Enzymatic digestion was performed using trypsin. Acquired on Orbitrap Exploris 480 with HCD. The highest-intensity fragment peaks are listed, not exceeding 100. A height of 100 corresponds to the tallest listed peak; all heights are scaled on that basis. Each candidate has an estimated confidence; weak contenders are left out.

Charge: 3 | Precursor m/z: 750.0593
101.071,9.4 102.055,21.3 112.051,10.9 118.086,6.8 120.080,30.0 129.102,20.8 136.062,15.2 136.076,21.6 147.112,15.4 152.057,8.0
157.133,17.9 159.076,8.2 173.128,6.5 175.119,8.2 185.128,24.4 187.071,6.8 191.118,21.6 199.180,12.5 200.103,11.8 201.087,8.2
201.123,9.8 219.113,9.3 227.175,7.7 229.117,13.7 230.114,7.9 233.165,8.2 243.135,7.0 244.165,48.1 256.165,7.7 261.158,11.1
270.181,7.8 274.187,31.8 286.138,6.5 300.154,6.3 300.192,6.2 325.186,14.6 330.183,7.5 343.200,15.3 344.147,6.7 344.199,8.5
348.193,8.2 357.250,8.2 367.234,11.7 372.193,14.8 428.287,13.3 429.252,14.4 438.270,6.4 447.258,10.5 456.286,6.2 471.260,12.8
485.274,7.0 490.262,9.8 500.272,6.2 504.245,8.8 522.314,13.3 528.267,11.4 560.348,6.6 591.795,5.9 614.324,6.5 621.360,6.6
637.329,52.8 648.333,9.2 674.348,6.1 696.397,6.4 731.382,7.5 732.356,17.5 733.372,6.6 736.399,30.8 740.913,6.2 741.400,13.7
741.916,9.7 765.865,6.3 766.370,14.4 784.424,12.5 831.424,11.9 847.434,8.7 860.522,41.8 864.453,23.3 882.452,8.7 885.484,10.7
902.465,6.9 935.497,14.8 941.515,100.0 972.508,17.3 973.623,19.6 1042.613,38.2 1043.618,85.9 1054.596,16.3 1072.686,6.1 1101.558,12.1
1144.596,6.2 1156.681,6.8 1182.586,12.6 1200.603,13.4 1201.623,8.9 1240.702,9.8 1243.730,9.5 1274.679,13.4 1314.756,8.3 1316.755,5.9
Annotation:
m/z 175.119: y1 +R
m/z 274.187: y2 +V
m/z 490.262: y4 +TD
m/z 637.329: y5 +F
m/z 736.399: y6 +V
m/z 864.453: y7 +Q
m/z 935.497: y8 +A
m/z 882.452: y15^2+
m/z 372.193: b3 +[Gln->pyro-Glu]-QFI
m/z 485.274: b4 +L
m/z 614.324: b5 +E
m/z 1200.603: b10
m/z 847.434: y7-NH3
m/z 1182.586: b10-H2O
m/z 591.795: b10-H2O^2+
m/z 648.333: b11-H2O^2+
m/z 344.199: a3
m/z 330.183: internal VFT-H2O
m/z 348.193: internal VFT
m/z 101.071: Imm-Q
m/z 102.055: Imm-E
m/z 120.080: Imm-F
Possible peptides:
  [Gln->pyro-Glu]-QFILENNKETLAQVFTDVR | 99%
Precursor mass error: +1.1 ppm; Bond coverage: 11 of 18; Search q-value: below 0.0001; Order not shown by the fragments: Q1-I3, N6-T10, T16-D17
Likely also present: AFGEVVEVASSAESTYTYIPK/3 at m/z 750.04, with y1 147.112, b2 219.113, y2 244.165, y3 357.250, b5 504.245, y5 621.360, b7 732.356, y6 784.424, b8 831.424, b9 902.465, y8 972.508